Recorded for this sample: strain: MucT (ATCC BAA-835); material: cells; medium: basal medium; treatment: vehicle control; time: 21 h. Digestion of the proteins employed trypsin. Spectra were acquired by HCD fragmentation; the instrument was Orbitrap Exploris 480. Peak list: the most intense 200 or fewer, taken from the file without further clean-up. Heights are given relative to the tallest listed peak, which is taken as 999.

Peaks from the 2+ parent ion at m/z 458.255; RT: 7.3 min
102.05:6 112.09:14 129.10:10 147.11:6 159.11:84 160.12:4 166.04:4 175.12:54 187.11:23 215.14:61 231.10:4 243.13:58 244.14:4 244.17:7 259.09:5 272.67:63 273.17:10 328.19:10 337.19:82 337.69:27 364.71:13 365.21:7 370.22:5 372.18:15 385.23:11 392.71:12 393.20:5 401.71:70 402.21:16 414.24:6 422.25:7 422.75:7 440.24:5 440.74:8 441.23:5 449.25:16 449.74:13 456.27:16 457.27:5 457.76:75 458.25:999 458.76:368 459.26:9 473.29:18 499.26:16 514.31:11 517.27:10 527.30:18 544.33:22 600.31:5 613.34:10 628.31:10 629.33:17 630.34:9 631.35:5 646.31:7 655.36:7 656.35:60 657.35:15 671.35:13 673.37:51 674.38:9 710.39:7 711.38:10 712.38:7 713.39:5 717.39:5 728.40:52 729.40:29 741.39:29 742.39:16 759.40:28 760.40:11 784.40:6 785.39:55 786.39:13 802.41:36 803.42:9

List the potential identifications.
IEEAAARR - 0.99

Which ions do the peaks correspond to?
175.12 (y(1)+), 473.29 (y(4)+), 544.33 (y(5)+), 272.67 (y(5)++), 673.37 (y(6)+), 337.19 (y(6)++), 802.41 (y(7)+), 401.71 (y(7)++), 243.13 (b(2)+), 372.18 (b(3)+), 741.39 (b(7)+), 385.23 (y(3)-NH3+), 456.27 (y(4)-NH3+), 527.30 (y(5)-NH3+), 655.36 (y(6)-H2O+), 656.35 (y(6)-NH3+), 328.19 (y(6)-H2O++), 785.39 (y(7)-NH3+), 392.71 (y(7)-H2O++), 215.14 (a(2)+), 713.39 (a(7)+), 449.25 (precursor-H2O++), 449.74 (precursor-NH3++), 458.25 (precursor++), 231.10 (internal-EE-CO), 259.09 (internal-EE), 370.22 (internal-AAAR), 102.05 (imm(E)), 112.09 (imm(R-NH3)), 244.14 (b(2)+ 13C), 273.17 (y(5)++ 13C), 337.69 (y(6)++ 13C), 393.20 (y(7)-H2O++ 13C), 402.21 (y(7)++ 13C), 457.27 (y(4)-NH3+ 13C), 458.76 (precursor++ 13C), 657.35 (y(6)-NH3+ 13C), 674.38 (y(6)+ 13C), 742.39 (b(7)+ 13C), 786.39 (y(7)-NH3+ 13C), 803.42 (y(7)+ 13C)

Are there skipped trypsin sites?
The number of missed sites is 1: after R7.

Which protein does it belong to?
methylmalonyl-CoA mutase (Amuc_1983, B2UNS8), residues 437 to 444.

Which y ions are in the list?
y1, y4, y5, y6 and y7.

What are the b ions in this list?
b2, b3 and b7.